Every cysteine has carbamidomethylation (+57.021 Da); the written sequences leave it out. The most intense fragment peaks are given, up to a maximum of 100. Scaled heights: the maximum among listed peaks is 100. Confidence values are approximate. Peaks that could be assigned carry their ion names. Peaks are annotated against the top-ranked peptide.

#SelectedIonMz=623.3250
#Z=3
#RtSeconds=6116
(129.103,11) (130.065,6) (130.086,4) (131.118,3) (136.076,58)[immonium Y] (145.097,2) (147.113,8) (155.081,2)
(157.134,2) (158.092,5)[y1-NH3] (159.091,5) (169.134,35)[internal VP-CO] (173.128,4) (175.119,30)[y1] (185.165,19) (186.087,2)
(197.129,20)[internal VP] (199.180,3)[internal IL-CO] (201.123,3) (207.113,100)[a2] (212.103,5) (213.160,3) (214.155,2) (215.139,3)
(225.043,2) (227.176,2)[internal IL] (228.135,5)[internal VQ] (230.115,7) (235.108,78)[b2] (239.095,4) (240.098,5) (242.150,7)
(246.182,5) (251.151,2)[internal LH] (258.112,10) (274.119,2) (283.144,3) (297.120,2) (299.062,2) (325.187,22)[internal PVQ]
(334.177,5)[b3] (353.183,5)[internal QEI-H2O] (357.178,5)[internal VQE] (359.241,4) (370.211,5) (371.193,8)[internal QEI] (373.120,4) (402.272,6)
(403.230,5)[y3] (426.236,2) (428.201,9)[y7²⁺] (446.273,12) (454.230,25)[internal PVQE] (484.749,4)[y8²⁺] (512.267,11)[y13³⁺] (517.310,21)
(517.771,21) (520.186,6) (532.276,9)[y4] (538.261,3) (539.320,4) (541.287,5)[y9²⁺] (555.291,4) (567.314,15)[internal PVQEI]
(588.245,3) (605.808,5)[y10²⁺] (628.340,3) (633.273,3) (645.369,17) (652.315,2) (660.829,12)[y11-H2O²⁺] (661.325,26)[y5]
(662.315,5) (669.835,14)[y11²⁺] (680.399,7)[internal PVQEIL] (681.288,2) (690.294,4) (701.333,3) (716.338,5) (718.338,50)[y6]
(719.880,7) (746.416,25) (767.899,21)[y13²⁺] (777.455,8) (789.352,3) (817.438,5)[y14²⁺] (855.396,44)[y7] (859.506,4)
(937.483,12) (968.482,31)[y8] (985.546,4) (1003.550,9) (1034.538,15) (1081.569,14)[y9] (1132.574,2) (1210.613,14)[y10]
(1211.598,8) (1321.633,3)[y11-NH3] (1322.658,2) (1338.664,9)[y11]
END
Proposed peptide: AYVPVQEILHGEEIDR, probability 99%
Mods: none | Chemical formula: C83H130N22O27 | Calculated monoisotopic mass: 1866.9476 Da | Error: +3.0 ppm | Explained intensity: 66% | Backbone bonds with an ion: 12 of 15 | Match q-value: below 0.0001 | Taxon: Glycine max | Observed mass: 1866.953 Da | Residues whose order the peaks leave open: A1-Y2, P4-V5, I14-D15
Likely also present: IQQANYFGSLTQASAIR, charge 3, m/z 623.33; its peaks: b2 = 242.15, y3 = 359.24, b3 = 370.21, y4 = 446.27, y5 = 517.31, b5 = 555.29, y6 = 645.37, y7 = 746.42, y8 = 859.51, y10 = 1003.55

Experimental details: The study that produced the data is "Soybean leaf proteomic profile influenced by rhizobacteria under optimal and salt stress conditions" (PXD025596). Taxonomy: Glycine max. Sample details: material: leaf; setting: growth chamber, vermiculite; time: 28 days after planting. Enzymatic digestion was performed using trypsin. Acquired on Q Exactive HF.